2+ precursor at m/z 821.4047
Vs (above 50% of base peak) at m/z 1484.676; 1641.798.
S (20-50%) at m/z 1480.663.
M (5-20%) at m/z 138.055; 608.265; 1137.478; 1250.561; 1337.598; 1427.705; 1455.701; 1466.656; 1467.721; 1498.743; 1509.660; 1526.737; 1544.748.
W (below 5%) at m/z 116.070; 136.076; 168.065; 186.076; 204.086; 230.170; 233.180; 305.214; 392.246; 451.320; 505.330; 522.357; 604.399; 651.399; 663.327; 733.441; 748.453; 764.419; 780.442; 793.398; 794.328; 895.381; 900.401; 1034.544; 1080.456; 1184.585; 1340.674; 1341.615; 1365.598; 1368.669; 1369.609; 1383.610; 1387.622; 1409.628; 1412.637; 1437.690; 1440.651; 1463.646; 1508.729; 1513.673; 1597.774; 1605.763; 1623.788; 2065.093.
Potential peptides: no reliable match
Measured neutral mass: 1640.795 Da

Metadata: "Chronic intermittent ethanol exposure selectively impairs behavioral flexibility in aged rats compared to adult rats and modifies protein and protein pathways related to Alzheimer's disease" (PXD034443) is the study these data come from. Source organism: Rattus norvegicus. Experimental condition: material: hippocampus; time: aged (70 weeks old at start); tmt mix: ethanol gavage and water gavage rats; fraction: 16. For digestion, trypsin was used. Note that the instrument was Q Exactive HF.